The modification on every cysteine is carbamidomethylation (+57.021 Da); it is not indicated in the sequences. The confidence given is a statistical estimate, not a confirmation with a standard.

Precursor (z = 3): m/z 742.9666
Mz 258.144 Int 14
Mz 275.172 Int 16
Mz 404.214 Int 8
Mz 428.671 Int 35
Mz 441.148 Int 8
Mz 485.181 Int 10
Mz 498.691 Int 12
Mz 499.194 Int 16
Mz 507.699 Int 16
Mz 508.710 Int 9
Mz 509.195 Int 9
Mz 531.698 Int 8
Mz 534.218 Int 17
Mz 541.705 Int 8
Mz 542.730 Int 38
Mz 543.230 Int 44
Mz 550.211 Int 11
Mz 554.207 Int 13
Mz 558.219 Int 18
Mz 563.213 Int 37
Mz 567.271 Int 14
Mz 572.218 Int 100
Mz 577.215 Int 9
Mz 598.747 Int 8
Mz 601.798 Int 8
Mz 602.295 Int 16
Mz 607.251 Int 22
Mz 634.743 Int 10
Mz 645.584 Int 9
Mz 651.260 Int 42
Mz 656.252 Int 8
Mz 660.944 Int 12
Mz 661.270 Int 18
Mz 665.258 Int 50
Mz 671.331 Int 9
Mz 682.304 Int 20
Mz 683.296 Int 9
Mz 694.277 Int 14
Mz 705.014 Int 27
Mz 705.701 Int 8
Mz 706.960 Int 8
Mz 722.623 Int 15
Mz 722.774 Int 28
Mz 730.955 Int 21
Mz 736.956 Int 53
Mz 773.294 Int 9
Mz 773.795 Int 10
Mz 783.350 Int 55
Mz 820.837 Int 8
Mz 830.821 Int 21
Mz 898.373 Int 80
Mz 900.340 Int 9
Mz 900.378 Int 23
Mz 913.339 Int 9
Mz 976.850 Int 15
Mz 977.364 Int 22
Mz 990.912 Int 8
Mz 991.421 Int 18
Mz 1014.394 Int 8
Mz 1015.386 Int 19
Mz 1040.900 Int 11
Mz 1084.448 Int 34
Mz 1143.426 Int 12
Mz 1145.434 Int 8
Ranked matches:
1. MDGHKGDDGTEWDTDYEQK, 99%
PTMs: none | Precursor mass error: -1.2 ppm | Share of listed intensity explained: 69% | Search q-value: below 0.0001 | Order not shown by the fragments: M1-D2, G3-H4, K5-D8
Fragment assignments:
258.144: y2-NH3
275.172: y2
404.214: y3
428.671: b8++
441.148: b4
498.691: b10-H2O++
499.194: b10-NH3++
507.699: b10++
534.218: y8-NH3++
542.730: y8++
543.230: y8++ M+1
563.213: b11-H2O++
567.271: y4
572.218: b11++
598.747: y9-NH3++
607.251: y9++
656.252: b12-H2O++
660.944: y17+++
665.258: b12++
682.304: y5
722.774: b13++
736.956: prec-H2O+++
773.294: b14++
773.795: b14++ M+1
783.350: y6
820.837: y14-H2O++
830.821: b15++
898.373: y7
913.339: b9
976.850: b17++
990.912: y17++
991.421: y17++ M+1
1014.394: b10
1040.900: b18++
1084.448: y8
1143.426: b11

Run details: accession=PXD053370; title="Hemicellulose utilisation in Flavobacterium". In terms of species, the sample is from Flavobacterium sp. F52. Sample conditions: strain: DSM2064 (UW101); material: whole cells; medium: minimal A medium with glucose. enzyme=trypsin. Acquired on Orbitrap Fusion.